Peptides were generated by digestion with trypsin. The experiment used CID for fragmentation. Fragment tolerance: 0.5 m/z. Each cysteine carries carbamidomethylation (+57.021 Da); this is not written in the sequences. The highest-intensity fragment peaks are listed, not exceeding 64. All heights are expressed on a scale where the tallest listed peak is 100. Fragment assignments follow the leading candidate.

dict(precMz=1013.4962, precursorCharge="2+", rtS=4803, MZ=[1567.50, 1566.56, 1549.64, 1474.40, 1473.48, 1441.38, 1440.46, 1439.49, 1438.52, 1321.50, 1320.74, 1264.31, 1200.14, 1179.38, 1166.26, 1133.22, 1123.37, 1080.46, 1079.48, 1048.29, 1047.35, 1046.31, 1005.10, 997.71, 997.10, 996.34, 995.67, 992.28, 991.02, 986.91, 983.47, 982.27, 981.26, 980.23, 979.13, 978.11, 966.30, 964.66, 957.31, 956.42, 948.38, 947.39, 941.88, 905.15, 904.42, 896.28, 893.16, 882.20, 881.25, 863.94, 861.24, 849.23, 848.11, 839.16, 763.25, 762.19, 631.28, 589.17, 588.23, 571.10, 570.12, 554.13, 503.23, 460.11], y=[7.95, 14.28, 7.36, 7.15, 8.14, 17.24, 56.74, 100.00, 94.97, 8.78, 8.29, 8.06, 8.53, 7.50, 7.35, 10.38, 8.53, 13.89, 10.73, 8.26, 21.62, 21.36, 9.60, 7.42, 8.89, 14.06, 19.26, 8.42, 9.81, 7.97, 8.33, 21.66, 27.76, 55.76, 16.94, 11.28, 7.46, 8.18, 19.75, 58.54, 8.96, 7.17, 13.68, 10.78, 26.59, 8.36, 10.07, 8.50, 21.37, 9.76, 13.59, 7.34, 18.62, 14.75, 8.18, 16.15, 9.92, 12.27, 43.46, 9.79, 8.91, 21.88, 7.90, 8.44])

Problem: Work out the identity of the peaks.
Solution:
- 503.23: y4+
- 631.28: y5+
- 762.19: y6+
- 893.16: y7+
- 980.23: y8+
- 1079.48: y9+
- 1438.52: y12+
- 1566.56: y13+
- 904.42: y15++
- 978.11: y16++
- 460.11: b4+
- 588.23: b5+
- 947.39: b8+
- 1046.31: b9+
- 1133.22: b10+
- 1264.31: b11+
- 1549.64: y13-NH3+
- 570.12: b5-H2O+
- 571.10: b5-NH3+
- 589.17: b5+ iso1
- 763.25: y6+ iso1
- 981.26: y8+ iso1
- 1439.49: y12+ iso1
- 1567.50: y13+ iso1

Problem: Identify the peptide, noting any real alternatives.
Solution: AFLQQPDFVSMMQDIQK
Probability correct: 99%

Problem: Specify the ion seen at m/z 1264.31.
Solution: Ion: b11+. m/z: 1264.31. Corresponds to the first 11 residues (AFLQQPDFVSM), charge 1+.